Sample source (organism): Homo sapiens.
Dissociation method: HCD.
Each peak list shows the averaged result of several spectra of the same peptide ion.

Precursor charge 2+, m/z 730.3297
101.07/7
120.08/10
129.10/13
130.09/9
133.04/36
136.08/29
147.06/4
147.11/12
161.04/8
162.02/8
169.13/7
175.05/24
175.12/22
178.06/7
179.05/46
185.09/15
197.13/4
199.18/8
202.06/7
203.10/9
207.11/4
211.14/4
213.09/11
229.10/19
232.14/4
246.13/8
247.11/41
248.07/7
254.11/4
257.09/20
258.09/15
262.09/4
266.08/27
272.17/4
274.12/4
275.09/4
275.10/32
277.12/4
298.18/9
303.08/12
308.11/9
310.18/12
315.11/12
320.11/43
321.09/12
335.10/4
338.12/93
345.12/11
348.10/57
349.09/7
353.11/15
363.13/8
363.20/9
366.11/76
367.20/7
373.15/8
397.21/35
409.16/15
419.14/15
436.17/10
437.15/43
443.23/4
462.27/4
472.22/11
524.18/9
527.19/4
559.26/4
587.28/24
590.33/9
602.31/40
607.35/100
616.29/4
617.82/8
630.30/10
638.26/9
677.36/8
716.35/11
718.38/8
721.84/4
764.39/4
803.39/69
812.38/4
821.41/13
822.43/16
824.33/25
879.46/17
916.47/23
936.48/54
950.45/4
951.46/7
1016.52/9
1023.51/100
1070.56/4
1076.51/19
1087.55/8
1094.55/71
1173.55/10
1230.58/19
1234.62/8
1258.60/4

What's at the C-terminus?
Lysine, symbol K.

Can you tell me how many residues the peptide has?
Its length is 13 residues.

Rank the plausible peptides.
[+42.0106]-C[+57.0215]YASGGSQPLSYK (secure)

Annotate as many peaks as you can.
y1 at 147.11; y2 at 310.18; y3 at 397.21; y5 at 607.35; y8 at 879.46; y9 at 936.48; y10 at 1023.51; y11 at 1094.55; b2 at 366.11; b3 at 437.15; b4 at 524.18; y1-H2O at 129.10; y1-NH3 at 130.09; y6-NH3 at 718.38; b2-H2O at 348.10; b3-H2O at 419.14; a1 at 175.05; a2 at 338.12; a3 at 409.16; internal PL at 211.14; internal PLS at 298.18; imm. Q at 101.07; imm. C(cam) at 133.04; imm. Y at 136.08

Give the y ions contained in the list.
y1, y2, y3, y5, y8, y9, y10 and y11.

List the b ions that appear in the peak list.
b2, b3 and b4.

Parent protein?
V-set and immunoglobulin domain-containing protein 8 (VSIG8, P0DPA2), residues 167 to 179.